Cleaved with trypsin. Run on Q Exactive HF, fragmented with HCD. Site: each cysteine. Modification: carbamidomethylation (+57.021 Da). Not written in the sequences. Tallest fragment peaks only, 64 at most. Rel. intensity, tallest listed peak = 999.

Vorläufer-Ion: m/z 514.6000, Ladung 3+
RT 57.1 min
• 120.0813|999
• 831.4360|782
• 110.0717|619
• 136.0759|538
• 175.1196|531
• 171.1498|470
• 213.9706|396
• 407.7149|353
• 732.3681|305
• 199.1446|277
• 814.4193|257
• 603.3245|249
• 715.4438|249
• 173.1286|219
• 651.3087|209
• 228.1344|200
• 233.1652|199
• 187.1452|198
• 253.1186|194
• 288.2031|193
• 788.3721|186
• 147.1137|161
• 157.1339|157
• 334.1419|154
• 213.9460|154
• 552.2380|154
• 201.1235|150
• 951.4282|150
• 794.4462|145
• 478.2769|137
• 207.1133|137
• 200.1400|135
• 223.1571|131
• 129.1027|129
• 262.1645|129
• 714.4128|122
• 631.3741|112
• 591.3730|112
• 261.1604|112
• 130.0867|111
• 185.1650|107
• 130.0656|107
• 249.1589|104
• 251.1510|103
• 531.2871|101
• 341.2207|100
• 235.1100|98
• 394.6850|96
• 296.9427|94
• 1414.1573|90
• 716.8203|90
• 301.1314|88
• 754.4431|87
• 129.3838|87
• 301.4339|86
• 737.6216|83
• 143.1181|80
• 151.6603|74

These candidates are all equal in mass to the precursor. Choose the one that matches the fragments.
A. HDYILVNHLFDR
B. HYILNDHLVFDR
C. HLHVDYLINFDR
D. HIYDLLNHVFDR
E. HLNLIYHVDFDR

E, namely HLNLIYHVDFDR.

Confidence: confident
Annotation:
immonium F	120.08
immonium H	110.07
immonium Y	136.08
y1	175.12
y5	651.31
y6	788.37
y4	552.24
y7	951.43
b4	478.28
a2	223.16
b5	591.37
b2	251.15
internal-LNL	341.22
y6 2+	394.69